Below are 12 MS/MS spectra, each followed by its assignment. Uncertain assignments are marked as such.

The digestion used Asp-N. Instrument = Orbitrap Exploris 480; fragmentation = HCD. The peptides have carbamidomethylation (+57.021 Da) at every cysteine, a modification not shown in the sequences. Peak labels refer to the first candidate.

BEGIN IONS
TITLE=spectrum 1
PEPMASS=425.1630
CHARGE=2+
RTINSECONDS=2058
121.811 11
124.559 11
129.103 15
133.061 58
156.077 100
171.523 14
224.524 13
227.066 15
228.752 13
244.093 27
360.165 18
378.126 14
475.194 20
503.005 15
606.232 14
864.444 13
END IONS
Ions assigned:
* 156.077 = y1
* 360.165 = y3
* 475.194 = y4
* 606.232 = y5
* 244.093 = b2
* 227.066 = b2-NH3
Peptide: DQMDGFH - 0.95
Theoretical neutral mass: 848.3123 Da; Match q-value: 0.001

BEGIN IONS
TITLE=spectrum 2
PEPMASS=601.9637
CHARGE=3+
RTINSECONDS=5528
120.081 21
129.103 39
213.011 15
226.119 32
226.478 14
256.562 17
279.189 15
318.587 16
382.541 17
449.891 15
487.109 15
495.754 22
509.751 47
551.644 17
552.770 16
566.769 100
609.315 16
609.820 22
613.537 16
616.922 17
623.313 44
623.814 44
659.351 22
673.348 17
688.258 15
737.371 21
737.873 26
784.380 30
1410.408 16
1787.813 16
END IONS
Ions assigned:
* 784.380 = b6
* 509.751 = b8(2+)
* 566.769 = b9(2+)
* 623.313 = b10(2+)
* 737.371 = b12(2+)
* 120.081 = imm F
* 623.814 = b10(2+) 13C
* 737.873 = b12(2+) 13C
Peptide: DRFFAFPHNLVEPQS - 0.90
Theoretical neutral mass: 1802.8740 Da; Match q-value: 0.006

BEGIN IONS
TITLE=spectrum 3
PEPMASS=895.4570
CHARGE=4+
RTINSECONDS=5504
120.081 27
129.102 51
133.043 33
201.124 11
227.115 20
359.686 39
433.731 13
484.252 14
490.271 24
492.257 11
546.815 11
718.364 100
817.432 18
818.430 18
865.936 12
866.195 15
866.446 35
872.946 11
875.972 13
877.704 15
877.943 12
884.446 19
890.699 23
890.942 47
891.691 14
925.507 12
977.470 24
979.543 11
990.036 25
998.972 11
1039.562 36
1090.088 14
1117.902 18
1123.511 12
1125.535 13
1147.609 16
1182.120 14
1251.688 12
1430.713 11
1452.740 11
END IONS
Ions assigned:
* 866.446 = y7
* 433.731 = y7(2+)
* 979.543 = y8
* 490.271 = y8(2+)
* 890.942 = parent-H2O(4+)
* 120.081 = imm F
* 133.043 = imm C(cam)
Peptide: DSLQQVTFSSSVGVVVPCPAAGSPSAALRWYLATG - 0.60

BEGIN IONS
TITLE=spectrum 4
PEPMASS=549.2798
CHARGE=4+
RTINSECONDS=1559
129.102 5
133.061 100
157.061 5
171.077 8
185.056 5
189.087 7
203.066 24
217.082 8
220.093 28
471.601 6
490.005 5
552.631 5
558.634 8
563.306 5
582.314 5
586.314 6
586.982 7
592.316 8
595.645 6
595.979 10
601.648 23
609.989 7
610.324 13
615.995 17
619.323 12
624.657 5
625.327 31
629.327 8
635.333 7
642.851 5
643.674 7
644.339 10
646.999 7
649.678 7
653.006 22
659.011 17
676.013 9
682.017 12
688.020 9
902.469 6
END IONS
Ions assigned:
* 133.061 = y1
* 220.093 = y2
* 217.082 = b2
* 642.851 = b11(2+)
* 471.601 = b12(3+)
* 558.634 = b15(3+)
* 601.648 = b16(3+)
* 625.327 = b17(3+)
* 659.011 = b18(3+)
* 688.020 = b19(3+)
* 203.066 = y2-NH3
* 189.087 = a2
Peptide: DTINRRRVAMAKSSSEATSN - 0.90
Theoretical neutral mass: 2193.0920 Da; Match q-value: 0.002

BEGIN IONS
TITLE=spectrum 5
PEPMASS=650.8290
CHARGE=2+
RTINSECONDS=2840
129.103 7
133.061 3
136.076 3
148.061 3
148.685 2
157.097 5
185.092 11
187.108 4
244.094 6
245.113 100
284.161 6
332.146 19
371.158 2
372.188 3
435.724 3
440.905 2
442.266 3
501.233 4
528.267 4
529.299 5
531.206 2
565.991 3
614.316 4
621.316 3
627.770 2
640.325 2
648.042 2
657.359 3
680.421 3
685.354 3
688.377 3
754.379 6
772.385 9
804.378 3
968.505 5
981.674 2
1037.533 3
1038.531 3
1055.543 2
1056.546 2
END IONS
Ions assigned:
* 148.061 = y1
* 245.113 = y2
* 332.146 = y3
* 804.378 = y7
* 1056.546 = b9
* 157.097 = int SP-CO
* 185.092 = int SP
Peptide: DRPKILMDSPE - 0.30

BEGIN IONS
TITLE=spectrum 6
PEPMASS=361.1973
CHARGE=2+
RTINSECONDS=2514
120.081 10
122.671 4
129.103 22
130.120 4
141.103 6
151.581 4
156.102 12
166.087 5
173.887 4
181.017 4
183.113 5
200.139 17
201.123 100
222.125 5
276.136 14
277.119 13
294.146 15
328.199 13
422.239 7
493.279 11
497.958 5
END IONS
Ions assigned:
* 294.146 = y3
* 422.239 = y4
* 493.279 = y5
* 276.136 = y3-H2O
* 201.123 = a2
* 200.139 = int AK
* 120.081 = imm F
Peptide: DLAKAFG - 0.80

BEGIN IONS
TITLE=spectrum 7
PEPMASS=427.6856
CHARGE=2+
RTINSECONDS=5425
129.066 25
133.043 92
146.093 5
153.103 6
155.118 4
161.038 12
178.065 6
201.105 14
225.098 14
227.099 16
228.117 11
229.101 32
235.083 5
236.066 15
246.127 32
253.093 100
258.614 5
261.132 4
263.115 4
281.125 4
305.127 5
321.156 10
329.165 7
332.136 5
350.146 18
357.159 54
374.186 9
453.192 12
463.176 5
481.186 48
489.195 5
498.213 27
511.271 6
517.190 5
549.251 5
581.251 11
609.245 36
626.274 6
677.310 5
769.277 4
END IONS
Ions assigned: no assignments
Peptide: no confident match

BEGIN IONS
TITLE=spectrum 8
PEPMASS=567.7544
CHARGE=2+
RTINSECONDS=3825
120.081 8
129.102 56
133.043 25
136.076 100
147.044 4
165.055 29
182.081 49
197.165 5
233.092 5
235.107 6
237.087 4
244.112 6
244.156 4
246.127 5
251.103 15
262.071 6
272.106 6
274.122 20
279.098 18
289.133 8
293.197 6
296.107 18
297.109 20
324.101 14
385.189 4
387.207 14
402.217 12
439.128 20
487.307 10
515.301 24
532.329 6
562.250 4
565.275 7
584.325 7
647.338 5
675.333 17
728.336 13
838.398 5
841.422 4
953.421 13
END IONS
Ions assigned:
* 182.081 = y1
* 297.109 = y2
* 838.398 = b7
* 953.421 = b8
* 279.098 = y2-H2O
* 120.081 = imm F
* 136.076 = imm Y
Peptide: DIEIYGFDY - 0.50

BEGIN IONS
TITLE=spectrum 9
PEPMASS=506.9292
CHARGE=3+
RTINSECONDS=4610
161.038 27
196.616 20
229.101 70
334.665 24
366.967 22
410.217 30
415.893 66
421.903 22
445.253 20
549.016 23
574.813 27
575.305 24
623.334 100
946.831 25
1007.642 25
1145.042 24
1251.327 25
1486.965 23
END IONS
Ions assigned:
* 574.813 = y11(2+)
* 623.334 = y12(2+)
* 415.893 = y12(3+)
Peptide: CIPPSYADLGKAAR - 0.60

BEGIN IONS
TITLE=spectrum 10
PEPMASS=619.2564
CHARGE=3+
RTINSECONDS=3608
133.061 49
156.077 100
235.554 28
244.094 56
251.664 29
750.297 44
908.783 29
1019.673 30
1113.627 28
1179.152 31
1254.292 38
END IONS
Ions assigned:
* 156.077 = y1
* 750.297 = y12(2+)
* 244.094 = b2
Peptide: DQLERDYSDQMDGFH - 0.60

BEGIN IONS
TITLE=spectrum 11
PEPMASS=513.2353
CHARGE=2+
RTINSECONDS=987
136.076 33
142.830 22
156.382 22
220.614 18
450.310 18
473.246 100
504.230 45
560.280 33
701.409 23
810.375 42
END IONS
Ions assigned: no assignments
Peptide: not identified

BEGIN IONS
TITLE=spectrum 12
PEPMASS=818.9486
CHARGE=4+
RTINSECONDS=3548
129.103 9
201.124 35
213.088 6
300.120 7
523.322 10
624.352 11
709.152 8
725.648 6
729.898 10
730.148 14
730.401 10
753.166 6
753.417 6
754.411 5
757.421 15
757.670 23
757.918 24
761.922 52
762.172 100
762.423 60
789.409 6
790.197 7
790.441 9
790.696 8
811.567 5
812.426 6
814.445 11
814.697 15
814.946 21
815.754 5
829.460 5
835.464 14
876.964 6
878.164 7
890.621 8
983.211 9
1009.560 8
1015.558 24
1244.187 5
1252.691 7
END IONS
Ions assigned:
* 523.322 = y9(2+)
* 624.352 = y11(2+)
* 1252.691 = y22(2+)
* 835.464 = y22(3+)
* 878.164 = y23(3+)
* 983.211 = y26(3+)
* 1015.558 = y27(3+)
* 761.922 = y27(4+)
* 790.197 = y28(4+)
* 129.103 = y1-H2O
* 729.898 = y13-NH3(2+)
* 1244.187 = y22-NH3(2+)
* 201.124 = a2
* 814.445 = parent-H2O(4+)
* 814.697 = parent-NH3(4+)
* 300.120 = int PDS
* 730.401 = y13-NH3(2+) 13C
* 762.172 = y27(4+) 13C
* 762.423 = y27(4+) 13C2
* 790.441 = y28(4+) 13C
* 790.696 = y28(4+) 13C2
* 814.946 = parent-NH3(4+) 13C
Peptide: DLPDSLKPKLKSQAFELDSDARRGKRSSK - 0.60